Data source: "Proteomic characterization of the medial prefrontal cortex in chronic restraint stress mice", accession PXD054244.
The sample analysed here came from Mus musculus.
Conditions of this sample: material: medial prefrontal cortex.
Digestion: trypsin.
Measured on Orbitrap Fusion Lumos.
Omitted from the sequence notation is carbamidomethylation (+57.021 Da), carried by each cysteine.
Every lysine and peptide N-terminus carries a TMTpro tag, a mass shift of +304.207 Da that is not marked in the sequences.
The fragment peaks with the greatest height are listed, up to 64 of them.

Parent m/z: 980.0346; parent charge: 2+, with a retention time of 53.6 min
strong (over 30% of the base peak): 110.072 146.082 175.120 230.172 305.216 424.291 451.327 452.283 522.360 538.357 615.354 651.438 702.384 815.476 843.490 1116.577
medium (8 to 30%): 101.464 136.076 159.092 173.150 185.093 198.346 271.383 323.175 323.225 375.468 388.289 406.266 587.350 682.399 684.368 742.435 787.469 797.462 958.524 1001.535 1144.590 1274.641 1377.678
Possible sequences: {"FYSLWDTGYAK": "high, 99%"}
Modifications: only the fixed ones; Precursor error: +5.7 ppm; Explained intensity: 58%; Bond coverage: 10 of 10; Protein's organism: Mus musculus; Observed mass: 1958.055 Da; Residues the ladder does not order: none
Marked peaks:
  451.327 y1
  522.360 y2
  742.435 y4
  843.490 y5
  958.524 y6
  1144.590 y7
  452.283 b1
  615.354 b2
  702.384 b3
  815.476 b4
  1001.535 b5
  1116.577 b6
  1274.641 b8
  684.368 b3-H2O
  797.462 b4-H2O
  424.291 a1
  587.350 a2
  787.469 a4
  136.076 Imm-Y
  159.092 Imm-W
  305.216 intact tag